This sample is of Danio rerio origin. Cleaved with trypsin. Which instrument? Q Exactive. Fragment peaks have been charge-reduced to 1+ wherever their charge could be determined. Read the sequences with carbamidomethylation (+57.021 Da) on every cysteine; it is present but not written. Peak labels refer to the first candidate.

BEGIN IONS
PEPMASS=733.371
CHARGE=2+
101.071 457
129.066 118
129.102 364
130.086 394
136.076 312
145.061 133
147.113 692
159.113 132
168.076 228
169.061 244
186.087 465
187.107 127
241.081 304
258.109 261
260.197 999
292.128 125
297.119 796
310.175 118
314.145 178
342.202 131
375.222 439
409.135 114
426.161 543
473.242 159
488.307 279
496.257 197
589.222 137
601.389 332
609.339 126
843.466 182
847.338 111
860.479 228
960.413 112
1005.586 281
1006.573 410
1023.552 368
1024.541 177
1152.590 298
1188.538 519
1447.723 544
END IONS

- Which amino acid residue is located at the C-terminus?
  That is lysine (K).

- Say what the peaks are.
  y1+ 147.113 | y2+ 260.197 | y3+ 375.222 | y4+ 488.307 | y5+ 601.389 | y7+ 860.479 | y8+ 1023.552 | y9+ 1152.590 | b2+ 186.087 | b3+ 314.145 | y1-H2O+ 129.102 | y1-NH3+ 130.086 | y7-NH3+ 843.466 | b2-H2O+ 168.076 | b2-NH3+ 169.061 | b3-NH3+ 297.119 | b4-NH3+ 426.161 | b5-NH3+ 589.222 | b7-H2O+ 847.338 | b8-H2O+ 960.413 | b10-H2O+ 1188.538 | a1+ 101.071 | int(QE) 258.109 | int(YQ) 292.128 | int(LLD) 342.202 | int(MLLD) 473.242 | imm(Y) 136.076

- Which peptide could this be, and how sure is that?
  #1 QGQEYQMLLDIK (0.99)

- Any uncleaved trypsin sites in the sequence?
  No, none.

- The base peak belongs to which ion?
  Ion: y2+. m/z: 260.197. Corresponds to the last 2 residues (IK), charge 1+.

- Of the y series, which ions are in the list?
  y1, y2, y3, y4, y5, y7, y8 and y9.

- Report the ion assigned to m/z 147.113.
  m/z 147.113 is y1+: the last residue (K), charge 1+.